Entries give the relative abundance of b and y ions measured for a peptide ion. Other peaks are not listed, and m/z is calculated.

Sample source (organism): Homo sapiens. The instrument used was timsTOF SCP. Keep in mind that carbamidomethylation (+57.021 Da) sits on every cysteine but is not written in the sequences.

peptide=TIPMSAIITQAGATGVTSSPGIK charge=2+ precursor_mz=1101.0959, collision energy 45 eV
  m/z: 601.301 Int.: 100 b6
  m/z: 588.335 Int.: 91 y6
  m/z: 714.385 Int.: 83 b7
  m/z: 1273.675 Int.: 74 y14
  m/z: 689.383 Int.: 59 y7
  m/z: 1074.579 Int.: 55 y12
  m/z: 845.473 Int.: 39 y9
  m/z: 1374.722 Int.: 8 y15

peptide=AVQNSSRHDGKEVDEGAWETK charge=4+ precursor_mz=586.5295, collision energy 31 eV
  m/z: 587.278 Int.: 100 b6
  m/z: 377.203 Int.: 86 y3
  m/z: 674.823 Int.: 62 y12++
  m/z: 299.171 Int.: 59 b3
  m/z: 922.432 Int.: 58 y16++
  m/z: 691.341 Int.: 55 y6
  m/z: 248.160 Int.: 47 y2
  m/z: 890.914 Int.: 46 b17++
  m/z: 563.282 Int.: 40 y4
  m/z: 743.379 Int.: 39 b7
  m/z: 413.214 Int.: 36 b4
  m/z: 634.320 Int.: 35 y5
  m/z: 935.411 Int.: 35 y8
  m/z: 1022.970 Int.: 28 y18++
  m/z: 498.236 Int.: 26 b9++
  m/z: 820.384 Int.: 25 y7
  m/z: 1034.479 Int.: 21 y9
  m/z: 1163.521 Int.: 20 y10
  m/z: 655.316 Int.: 4 b12++

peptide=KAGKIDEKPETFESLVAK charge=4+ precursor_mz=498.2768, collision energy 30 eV
  m/z: 646.377 Int.: 100 y6
  m/z: 548.803 Int.: 90 b10++
  m/z: 435.756 Int.: 87 b8++
  m/z: 218.150 Int.: 84 y2
  m/z: 1120.589 Int.: 83 y10
  m/z: 780.899 Int.: 78 b14++
  m/z: 517.334 Int.: 69 y5
  m/z: 560.798 Int.: 68 y10++
  m/z: 257.161 Int.: 66 b3
  m/z: 746.880 Int.: 66 y13++
  m/z: 512.271 Int.: 65 y9++
  m/z: 200.139 Int.: 59 b2
  m/z: 599.327 Int.: 59 b11++
  m/z: 837.441 Int.: 58 b15++
  m/z: 613.367 Int.: 57 b6
  m/z: 793.445 Int.: 54 y7
  m/z: 484.282 Int.: 53 b9++
  m/z: 317.218 Int.: 50 y3
  m/z: 803.422 Int.: 49 y14++
  m/z: 870.504 Int.: 48 b8
  m/z: 894.493 Int.: 44 y8
  m/z: 742.409 Int.: 43 b7
  m/z: 307.187 Int.: 40 b6++
  m/z: 498.340 Int.: 39 b5
  m/z: 1248.683 Int.: 32 y11
  m/z: 385.256 Int.: 24 b4
  m/z: 430.302 Int.: 12 y4

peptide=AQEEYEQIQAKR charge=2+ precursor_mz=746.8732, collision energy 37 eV
  m/z: 374.251 Int.: 100 y3
  m/z: 743.452 Int.: 99 y6
  m/z: 502.310 Int.: 95 y4
  m/z: 750.294 Int.: 90 b6
  m/z: 1035.558 Int.: 77 y8
  m/z: 1164.601 Int.: 74 y9
  m/z: 878.353 Int.: 72 b7
  m/z: 991.437 Int.: 72 b8
  m/z: 615.394 Int.: 70 y5
  m/z: 329.146 Int.: 66 b3
  m/z: 1293.643 Int.: 63 y10
  m/z: 458.188 Int.: 59 b4
  m/z: 872.495 Int.: 59 y7

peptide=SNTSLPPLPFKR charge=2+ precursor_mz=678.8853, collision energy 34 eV
  m/z: 854.525 Int.: 100 y7
  m/z: 503.246 Int.: 71 b5
  m/z: 757.472 Int.: 70 y6
  m/z: 697.352 Int.: 59 b7
  m/z: 303.130 Int.: 52 b3
  m/z: 1155.688 Int.: 50 y10
  m/z: 967.609 Int.: 42 y8
  m/z: 1054.641 Int.: 38 y9
  m/z: 390.162 Int.: 38 b4
  m/z: 600.299 Int.: 33 b6
  m/z: 547.335 Int.: 18 y4

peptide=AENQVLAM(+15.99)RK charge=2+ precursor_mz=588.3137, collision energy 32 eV
  m/z: 521.286 Int.: 100 y4
  m/z: 634.370 Int.: 100 y5
  m/z: 733.439 Int.: 73 y6
  m/z: 450.249 Int.: 69 y3
  m/z: 303.214 Int.: 68 y2
  m/z: 542.257 Int.: 62 b5
  m/z: 315.130 Int.: 53 b3
  m/z: 861.497 Int.: 38 y7
  m/z: 975.540 Int.: 31 y8

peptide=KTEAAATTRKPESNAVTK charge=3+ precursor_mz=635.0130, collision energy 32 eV
  m/z: 772.923 Int.: 100 y15++
  m/z: 837.444 Int.: 65 y16++
  m/z: 572.304 Int.: 62 b6
  m/z: 778.905 Int.: 62 b15++
  m/z: 248.160 Int.: 61 y2
  m/z: 737.405 Int.: 59 y14++
  m/z: 701.886 Int.: 52 y13++
  m/z: 619.341 Int.: 50 y6
  m/z: 615.844 Int.: 46 y11++
  m/z: 878.963 Int.: 45 b17++
  m/z: 418.266 Int.: 41 y4
  m/z: 887.968 Int.: 39 y17++
  m/z: 743.386 Int.: 30 b14++
  m/z: 686.365 Int.: 28 b13++
  m/z: 666.367 Int.: 26 y12++
  m/z: 828.439 Int.: 24 b16++
  m/z: 774.399 Int.: 21 b8
  m/z: 501.267 Int.: 20 b5
  m/z: 973.531 Int.: 20 y9
  m/z: 748.384 Int.: 19 y7

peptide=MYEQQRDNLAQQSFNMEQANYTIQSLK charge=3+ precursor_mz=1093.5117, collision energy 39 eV
  m/z: 689.314 Int.: 100 b11++
  m/z: 1015.486 Int.: 82 y17++
  m/z: 588.372 Int.: 80 y5
  m/z: 1057.457 Int.: 78 b17++
  m/z: 1037.563 Int.: 74 y9
  m/z: 424.154 Int.: 69 b3
  m/z: 796.860 Int.: 69 b13++
  m/z: 689.419 Int.: 69 y6
  m/z: 870.394 Int.: 64 b14++
  m/z: 852.483 Int.: 62 y7
  m/z: 647.836 Int.: 60 y11++
  m/z: 992.936 Int.: 57 b16++
  m/z: 951.457 Int.: 53 y16++
  m/z: 475.287 Int.: 52 y4
  m/z: 887.427 Int.: 49 y15++
  m/z: 347.229 Int.: 46 y3
  m/z: 680.271 Int.: 44 b5
  m/z: 1165.621 Int.: 43 y10
  m/z: 1377.622 Int.: 43 b11
  m/z: 1121.486 Int.: 41 b18++
  m/z: 951.399 Int.: 39 b7
  m/z: 927.415 Int.: 38 b15++
  m/z: 1294.664 Int.: 35 y11
  m/z: 966.525 Int.: 35 y8
  m/z: 713.356 Int.: 22 y12++
  m/z: 1249.563 Int.: 20 b10
  m/z: 1157.005 Int.: 16 b19++

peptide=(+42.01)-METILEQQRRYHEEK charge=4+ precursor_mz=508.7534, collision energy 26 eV
  m/z: 758.387 Int.: 100 y11++
  m/z: 865.453 Int.: 99 y13++
  m/z: 637.323 Int.: 82 y9++
  m/z: 404.149 Int.: 66 b3
  m/z: 276.155 Int.: 53 y2
  m/z: 861.421 Int.: 49 y6
  m/z: 517.233 Int.: 49 b4
  m/z: 759.359 Int.: 35 b6
  m/z: 701.845 Int.: 33 y10++
  m/z: 405.198 Int.: 29 y3
  m/z: 814.929 Int.: 7 y12++

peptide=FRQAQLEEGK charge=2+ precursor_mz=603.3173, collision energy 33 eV
  m/z: 333.177 Int.: 100 y3
  m/z: 774.399 Int.: 83 y7
  m/z: 631.331 Int.: 70 b5
  m/z: 304.177 Int.: 68 b2
  m/z: 744.415 Int.: 68 b6
  m/z: 902.458 Int.: 64 y8
  m/z: 1059.522 Int.: 64 b9
  m/z: 503.272 Int.: 56 b4
  m/z: 1002.500 Int.: 48 b8
  m/z: 575.304 Int.: 40 y5
  m/z: 873.458 Int.: 27 b7

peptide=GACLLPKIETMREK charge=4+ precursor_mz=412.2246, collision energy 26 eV
  m/z: 906.471 Int.: 100 y7
  m/z: 622.855 Int.: 99 y10++
  m/z: 517.787 Int.: 97 y8++
  m/z: 332.676 Int.: 96 y5++
  m/z: 566.313 Int.: 89 y9++
  m/z: 453.739 Int.: 74 y7++
  m/z: 289.096 Int.: 73 b3
  m/z: 664.345 Int.: 72 y5
  m/z: 432.257 Int.: 65 y3
  m/z: 402.181 Int.: 58 b4
  m/z: 542.297 Int.: 58 b10++
  m/z: 1034.566 Int.: 50 y8
  m/z: 563.297 Int.: 49 y4
  m/z: 793.387 Int.: 42 y6

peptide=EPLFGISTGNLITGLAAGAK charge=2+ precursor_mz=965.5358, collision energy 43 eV
  m/z: 587.351 Int.: 100 y7
  m/z: 487.255 Int.: 88 b4
  m/z: 340.187 Int.: 70 b3
  m/z: 688.399 Int.: 68 y8
  m/z: 801.483 Int.: 62 y9
  m/z: 657.361 Int.: 52 b6
  m/z: 1186.679 Int.: 40 y13
  m/z: 1028.610 Int.: 36 y11
  m/z: 914.567 Int.: 25 y10

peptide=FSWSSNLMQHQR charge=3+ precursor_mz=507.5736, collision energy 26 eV
  m/z: 463.735 Int.: 100 y7++
  m/z: 699.336 Int.: 92 y5
  m/z: 550.767 Int.: 81 y9++
  m/z: 303.178 Int.: 69 y2
  m/z: 643.807 Int.: 68 y10++
  m/z: 507.251 Int.: 57 y8++
  m/z: 568.295 Int.: 55 y4
  m/z: 687.323 Int.: 52 y11++
  m/z: 1100.527 Int.: 37 y9
  m/z: 812.420 Int.: 23 y6
  m/z: 440.236 Int.: 6 y3

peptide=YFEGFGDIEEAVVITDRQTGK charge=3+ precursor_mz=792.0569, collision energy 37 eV
  m/z: 967.995 Int.: 100 y18++
  m/z: 865.950 Int.: 93 y16++
  m/z: 723.383 Int.: 85 y13++
  m/z: 1116.637 Int.: 80 y10
  m/z: 311.139 Int.: 77 b2
  m/z: 509.288 Int.: 65 y9++
  m/z: 779.925 Int.: 61 y14++
  m/z: 837.439 Int.: 57 y15++
  m/z: 658.862 Int.: 56 y12++
  m/z: 704.369 Int.: 51 y6
  m/z: 1032.516 Int.: 43 y19++
  m/z: 918.500 Int.: 42 y8
  m/z: 939.484 Int.: 42 y17++
  m/z: 644.271 Int.: 40 b5
  m/z: 594.341 Int.: 38 y11++
  m/z: 816.320 Int.: 37 b7
  m/z: 589.342 Int.: 37 y5
  m/z: 440.182 Int.: 35 b3
  m/z: 929.404 Int.: 34 b8
  m/z: 497.203 Int.: 33 b4
  m/z: 805.416 Int.: 32 y7
  m/z: 1106.050 Int.: 31 y20++
  m/z: 971.465 Int.: 21 b17++
  m/z: 1017.569 Int.: 14 y9